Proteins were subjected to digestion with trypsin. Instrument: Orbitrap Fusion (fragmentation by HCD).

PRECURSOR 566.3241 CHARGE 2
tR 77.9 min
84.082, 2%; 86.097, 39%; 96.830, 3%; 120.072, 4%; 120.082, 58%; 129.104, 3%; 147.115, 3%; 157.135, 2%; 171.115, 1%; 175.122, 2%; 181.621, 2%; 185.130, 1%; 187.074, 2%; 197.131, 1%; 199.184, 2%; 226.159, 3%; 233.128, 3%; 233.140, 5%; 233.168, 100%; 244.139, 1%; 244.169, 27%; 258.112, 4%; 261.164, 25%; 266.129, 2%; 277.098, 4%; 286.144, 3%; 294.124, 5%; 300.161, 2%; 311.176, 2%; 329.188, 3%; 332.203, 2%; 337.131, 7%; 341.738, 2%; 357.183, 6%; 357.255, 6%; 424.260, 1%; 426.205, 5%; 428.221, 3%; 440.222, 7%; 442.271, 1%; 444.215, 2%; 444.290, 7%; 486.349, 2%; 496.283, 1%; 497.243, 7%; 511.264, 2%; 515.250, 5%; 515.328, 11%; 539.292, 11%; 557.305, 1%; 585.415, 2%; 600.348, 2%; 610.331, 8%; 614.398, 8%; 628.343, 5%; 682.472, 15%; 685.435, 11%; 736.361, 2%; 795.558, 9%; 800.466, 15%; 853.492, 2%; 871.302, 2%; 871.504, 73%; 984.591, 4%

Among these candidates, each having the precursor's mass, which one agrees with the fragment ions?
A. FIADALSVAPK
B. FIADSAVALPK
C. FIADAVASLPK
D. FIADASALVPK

Select C (FIADAVASLPK). b and y ions that find a matching peak: 9 for A, 9 for B, 12 for C and 9 for D.

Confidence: 0.99
Peak labels:
K-NH3 immonium: 84.08
L/I immonium: 86.10
F immonium: 120.08
y1-H2O+: 129.10
y1+: 147.12
int. IA-CO: 157.14
int. AV: 171.12
int. IA: 185.13
int. AD: 187.07
y2-H2O+: 226.16
a2+: 233.17
y2+: 244.17
int. ADA: 258.11
b2+: 261.16
int. DAV: 286.14
int. IAD: 300.16
int. AVAS: 329.19
b3+: 332.20
int. ADAV: 357.18
y3+: 357.26
y4+: 444.29
y5+: 515.33
y6+: 614.40
y7+: 685.44
y8+: 800.47
y9-H2O+: 853.49
y9+: 871.50
y10+: 984.59